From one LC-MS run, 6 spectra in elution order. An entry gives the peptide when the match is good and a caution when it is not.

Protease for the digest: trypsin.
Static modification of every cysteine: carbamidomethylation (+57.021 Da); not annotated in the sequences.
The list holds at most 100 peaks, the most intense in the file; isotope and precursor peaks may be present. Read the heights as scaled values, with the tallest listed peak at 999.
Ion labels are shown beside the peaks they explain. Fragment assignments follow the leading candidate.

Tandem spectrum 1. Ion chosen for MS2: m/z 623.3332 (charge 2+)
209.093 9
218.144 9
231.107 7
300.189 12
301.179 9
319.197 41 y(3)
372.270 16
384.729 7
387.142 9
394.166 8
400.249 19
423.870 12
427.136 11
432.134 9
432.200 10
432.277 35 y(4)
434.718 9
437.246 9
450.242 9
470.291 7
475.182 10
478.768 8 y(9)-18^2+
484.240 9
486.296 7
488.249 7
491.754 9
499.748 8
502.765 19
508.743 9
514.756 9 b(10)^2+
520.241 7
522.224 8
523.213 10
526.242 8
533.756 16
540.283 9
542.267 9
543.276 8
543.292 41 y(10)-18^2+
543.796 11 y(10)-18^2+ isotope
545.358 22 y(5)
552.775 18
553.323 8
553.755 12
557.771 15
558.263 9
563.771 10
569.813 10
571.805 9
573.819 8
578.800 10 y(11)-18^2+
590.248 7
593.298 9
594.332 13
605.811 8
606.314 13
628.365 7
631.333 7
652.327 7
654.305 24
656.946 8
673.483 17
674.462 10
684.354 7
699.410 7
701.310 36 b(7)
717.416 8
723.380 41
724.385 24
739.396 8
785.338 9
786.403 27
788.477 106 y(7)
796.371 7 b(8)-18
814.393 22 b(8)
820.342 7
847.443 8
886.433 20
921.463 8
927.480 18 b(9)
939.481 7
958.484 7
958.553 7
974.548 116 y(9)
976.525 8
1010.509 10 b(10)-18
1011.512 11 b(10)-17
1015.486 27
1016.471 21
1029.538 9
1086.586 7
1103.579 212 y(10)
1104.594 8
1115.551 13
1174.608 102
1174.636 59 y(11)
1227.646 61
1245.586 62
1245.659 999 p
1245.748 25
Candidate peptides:
1. AAEGEDKLLTAK: 0.99
Elemental formula: C53H92N14O20 | Bonds covered: 8 of 11 | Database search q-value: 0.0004 | Order taken from the database: G4-E5, D6-K7, A11-K12

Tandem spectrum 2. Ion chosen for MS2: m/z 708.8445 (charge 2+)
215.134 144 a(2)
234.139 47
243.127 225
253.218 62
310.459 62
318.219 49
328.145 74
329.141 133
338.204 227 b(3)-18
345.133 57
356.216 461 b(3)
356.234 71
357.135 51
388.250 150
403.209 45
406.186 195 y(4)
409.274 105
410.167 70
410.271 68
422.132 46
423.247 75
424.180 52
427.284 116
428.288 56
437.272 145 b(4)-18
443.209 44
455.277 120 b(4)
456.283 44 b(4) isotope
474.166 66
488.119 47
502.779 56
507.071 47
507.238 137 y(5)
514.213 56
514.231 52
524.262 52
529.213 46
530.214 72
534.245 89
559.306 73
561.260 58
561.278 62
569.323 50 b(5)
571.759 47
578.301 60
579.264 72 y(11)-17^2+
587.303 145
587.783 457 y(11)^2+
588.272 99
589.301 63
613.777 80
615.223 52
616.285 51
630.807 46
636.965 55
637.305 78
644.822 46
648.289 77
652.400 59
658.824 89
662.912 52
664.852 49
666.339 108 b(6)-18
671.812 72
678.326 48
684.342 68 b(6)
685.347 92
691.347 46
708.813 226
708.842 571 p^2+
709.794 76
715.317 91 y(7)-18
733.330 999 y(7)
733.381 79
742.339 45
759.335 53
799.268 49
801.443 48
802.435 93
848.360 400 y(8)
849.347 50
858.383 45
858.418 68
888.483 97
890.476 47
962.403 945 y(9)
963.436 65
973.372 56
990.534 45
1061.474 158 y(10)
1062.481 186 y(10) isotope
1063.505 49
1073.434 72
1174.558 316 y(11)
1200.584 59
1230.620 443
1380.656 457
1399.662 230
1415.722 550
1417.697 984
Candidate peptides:
1. EIIVNDPETGDSK: 0.99
Elemental formula: C59H97N15O25 | Bonds covered: 7 of 12 | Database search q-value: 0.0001 | Order taken from the database: E1-I2, P7-E8, G10-K13

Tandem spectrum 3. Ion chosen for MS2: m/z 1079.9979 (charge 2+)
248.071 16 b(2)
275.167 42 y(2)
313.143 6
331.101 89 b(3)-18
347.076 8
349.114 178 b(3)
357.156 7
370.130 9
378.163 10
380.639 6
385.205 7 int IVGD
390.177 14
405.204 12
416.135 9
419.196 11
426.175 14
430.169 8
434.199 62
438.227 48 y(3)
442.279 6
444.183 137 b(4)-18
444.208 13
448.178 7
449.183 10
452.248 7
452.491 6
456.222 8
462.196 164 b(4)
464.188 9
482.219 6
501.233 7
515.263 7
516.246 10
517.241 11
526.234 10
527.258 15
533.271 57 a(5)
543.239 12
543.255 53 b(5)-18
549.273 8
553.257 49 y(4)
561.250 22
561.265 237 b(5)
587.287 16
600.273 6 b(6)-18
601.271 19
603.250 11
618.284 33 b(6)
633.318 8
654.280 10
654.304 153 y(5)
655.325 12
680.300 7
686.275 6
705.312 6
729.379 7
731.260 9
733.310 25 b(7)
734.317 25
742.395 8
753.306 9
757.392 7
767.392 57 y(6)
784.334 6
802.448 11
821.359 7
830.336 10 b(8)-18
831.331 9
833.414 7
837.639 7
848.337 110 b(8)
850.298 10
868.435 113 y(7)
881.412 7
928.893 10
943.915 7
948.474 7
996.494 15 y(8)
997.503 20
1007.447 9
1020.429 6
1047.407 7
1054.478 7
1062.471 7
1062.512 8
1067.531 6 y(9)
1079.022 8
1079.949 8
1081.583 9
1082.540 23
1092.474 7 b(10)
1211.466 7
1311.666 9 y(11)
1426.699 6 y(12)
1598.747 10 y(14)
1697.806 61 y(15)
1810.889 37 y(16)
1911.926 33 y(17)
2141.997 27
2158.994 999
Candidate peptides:
1. SCTIVGDDPFAQTITDYQK: 0.99
Elemental formula: C93H143N23O34S | Bonds covered: 15 of 18 | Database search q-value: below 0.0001 | Order taken from the database: S1-C2, P9-F10, Q18-K19

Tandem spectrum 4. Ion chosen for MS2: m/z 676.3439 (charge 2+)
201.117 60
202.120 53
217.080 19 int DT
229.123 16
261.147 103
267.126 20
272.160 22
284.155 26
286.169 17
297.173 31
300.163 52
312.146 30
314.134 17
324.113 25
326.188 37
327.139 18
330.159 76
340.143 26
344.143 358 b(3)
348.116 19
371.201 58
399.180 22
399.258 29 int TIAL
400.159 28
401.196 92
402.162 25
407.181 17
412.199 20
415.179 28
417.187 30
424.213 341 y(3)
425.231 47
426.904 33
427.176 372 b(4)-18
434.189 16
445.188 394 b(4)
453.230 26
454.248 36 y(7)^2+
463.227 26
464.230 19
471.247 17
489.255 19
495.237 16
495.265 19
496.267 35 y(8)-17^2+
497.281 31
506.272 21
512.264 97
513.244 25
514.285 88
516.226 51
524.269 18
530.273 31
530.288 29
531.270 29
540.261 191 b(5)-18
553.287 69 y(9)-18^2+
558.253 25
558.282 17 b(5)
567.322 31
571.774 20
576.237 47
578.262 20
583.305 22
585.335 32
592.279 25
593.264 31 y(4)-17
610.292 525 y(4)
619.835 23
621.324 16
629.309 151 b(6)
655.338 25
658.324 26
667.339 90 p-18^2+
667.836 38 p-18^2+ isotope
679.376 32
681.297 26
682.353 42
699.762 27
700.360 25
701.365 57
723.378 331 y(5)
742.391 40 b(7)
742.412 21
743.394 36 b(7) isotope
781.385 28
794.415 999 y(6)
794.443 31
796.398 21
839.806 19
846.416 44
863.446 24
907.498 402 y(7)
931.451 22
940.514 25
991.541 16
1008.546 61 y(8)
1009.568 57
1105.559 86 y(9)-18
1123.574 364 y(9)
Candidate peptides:
1. DIDTIALWYNK: 0.99
Elemental formula: C63H94N14O19 | Bonds covered: 7 of 10 | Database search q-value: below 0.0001 | Order taken from the database: D1-I2, Y9-K11

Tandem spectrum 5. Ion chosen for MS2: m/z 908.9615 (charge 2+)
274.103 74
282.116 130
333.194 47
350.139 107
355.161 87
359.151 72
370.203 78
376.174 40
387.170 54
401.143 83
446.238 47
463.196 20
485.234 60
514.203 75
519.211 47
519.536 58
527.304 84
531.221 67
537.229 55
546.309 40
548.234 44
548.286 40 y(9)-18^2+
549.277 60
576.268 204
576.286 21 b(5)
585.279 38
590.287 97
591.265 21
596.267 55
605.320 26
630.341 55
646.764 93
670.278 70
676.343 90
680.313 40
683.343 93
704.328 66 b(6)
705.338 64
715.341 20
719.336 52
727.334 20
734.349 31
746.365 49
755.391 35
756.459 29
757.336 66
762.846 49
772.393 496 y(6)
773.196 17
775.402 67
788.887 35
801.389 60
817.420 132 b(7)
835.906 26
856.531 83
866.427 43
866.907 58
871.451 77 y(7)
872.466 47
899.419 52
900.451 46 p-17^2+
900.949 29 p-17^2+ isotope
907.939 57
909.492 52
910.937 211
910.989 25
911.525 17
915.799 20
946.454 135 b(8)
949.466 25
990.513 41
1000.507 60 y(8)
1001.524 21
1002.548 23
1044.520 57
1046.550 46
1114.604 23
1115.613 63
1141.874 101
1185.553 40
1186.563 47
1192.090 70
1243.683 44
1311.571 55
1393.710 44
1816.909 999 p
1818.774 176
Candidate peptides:
1. IQNGYQIEVPDNWLK: 0.90
Elemental formula: C83H125N21O25 | Bonds covered: 5 of 14 | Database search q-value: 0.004 | Order taken from the database: I1-Y5, P10-K15

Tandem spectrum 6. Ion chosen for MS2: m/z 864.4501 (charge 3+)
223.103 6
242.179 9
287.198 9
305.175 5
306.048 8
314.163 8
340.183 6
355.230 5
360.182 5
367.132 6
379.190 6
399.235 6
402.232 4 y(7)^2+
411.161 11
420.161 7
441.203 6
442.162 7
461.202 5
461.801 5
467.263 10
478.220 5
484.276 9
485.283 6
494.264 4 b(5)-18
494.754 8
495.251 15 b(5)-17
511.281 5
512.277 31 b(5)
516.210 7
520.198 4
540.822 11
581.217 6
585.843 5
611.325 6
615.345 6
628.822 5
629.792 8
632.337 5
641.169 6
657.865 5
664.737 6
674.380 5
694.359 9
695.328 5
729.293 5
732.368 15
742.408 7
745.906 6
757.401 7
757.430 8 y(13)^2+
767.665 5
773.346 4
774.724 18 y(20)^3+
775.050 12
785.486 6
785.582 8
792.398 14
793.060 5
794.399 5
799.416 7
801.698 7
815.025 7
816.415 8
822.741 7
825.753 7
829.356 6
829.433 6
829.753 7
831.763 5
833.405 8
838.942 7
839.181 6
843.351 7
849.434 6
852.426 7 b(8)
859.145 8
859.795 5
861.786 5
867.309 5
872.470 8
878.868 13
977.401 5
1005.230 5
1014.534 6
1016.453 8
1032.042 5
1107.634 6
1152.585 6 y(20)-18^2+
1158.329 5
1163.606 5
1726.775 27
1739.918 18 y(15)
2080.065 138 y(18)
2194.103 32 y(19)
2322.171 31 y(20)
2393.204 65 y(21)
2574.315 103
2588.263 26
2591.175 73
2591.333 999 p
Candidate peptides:
1. VVAQNPNEPEFHQAVKEVLDSLK: 0.60
2. something unlisted: 0.40